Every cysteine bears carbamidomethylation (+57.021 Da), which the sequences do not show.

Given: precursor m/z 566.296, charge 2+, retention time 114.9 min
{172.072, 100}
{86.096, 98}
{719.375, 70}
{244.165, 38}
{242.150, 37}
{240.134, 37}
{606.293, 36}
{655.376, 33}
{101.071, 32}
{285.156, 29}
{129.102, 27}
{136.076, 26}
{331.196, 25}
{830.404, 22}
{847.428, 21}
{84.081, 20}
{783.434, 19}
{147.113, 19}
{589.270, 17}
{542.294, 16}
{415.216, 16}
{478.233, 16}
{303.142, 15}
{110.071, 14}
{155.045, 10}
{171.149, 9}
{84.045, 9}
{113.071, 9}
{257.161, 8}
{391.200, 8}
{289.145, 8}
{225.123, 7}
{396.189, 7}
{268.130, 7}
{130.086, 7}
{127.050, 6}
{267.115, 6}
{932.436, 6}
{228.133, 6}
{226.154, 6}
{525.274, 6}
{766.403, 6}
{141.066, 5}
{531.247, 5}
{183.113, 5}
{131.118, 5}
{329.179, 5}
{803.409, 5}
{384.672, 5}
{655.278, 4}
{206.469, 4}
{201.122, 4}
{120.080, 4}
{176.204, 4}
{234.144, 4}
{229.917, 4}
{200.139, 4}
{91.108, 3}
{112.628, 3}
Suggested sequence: GNIQIQSM(+15.99)PK (99%)
Molecular formula: C47H82N14O16S; Calculated mass: 1130.5754 Da; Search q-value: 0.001; Cleavage: one end was not made by the enzyme; Order not fixed by the main ion series: G1-N2
Assigned peaks:
{172.072, 100} [b2]
{86.096, 98} [L/I immonium]
{719.375, 70} [y6]
{244.165, 38} [y2]
{242.150, 37} [internal IQ]
{240.134, 37} [?]
{606.293, 36} [y5]
{655.376, 33} [y6-CH4SO]
{101.071, 32} [Q immonium]
{285.156, 29} [b3]
{129.102, 27} [y1-H2O]
{136.076, 26} [?]
{331.196, 25} [?]
{830.404, 22} [y7-NH3]
{847.428, 21} [y7]
{84.081, 20} [K-NH3 immonium]
{783.434, 19} [y7-CH4SO]
{147.113, 19} [y1]
{589.270, 17} [y5-NH3]
{542.294, 16} [y5-CH4SO]
{415.216, 16} [y7-H2O 2+]
{478.233, 16} [y4]
{303.142, 15} [?]
{110.071, 14} [?]
{155.045, 10} [b2-NH3]
{171.149, 9} [?]
{84.045, 9} [Q-NH3 immonium]
{113.071, 9} [?]
{257.161, 8} [a3]
{391.200, 8} [y3]
{289.145, 8} [?]
{225.123, 7} [?]
{396.189, 7} [b4-NH3]
{268.130, 7} [b3-NH3]
{130.086, 7} [y1-NH3]
{127.050, 6} [?]
{267.115, 6} [?]
{932.436, 6} [?]
{228.133, 6} [internal NI]
{226.154, 6} [y2-H2O]
{525.274, 6} [?]
{766.403, 6} [?]
{141.066, 5} [?]
{531.247, 5} [?]
{183.113, 5} [?]
{131.118, 5} [?]
{329.179, 5} [internal IQS]
{803.409, 5} [?]
{384.672, 5} [?]
{655.278, 4} [?]
{206.469, 4} [?]
{201.122, 4} [?]
{120.080, 4} [?]
{176.204, 4} [?]
{234.144, 4} [?]
{229.917, 4} [?]
{200.139, 4} [internal NI-CO]
{91.108, 3} [?]
{112.628, 3} [?]

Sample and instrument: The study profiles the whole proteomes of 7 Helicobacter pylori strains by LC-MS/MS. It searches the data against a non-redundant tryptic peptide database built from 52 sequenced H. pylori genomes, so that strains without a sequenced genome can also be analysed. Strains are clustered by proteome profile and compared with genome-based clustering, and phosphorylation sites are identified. The sample: organism: Helicobacter pylori. Protease used: trypsin.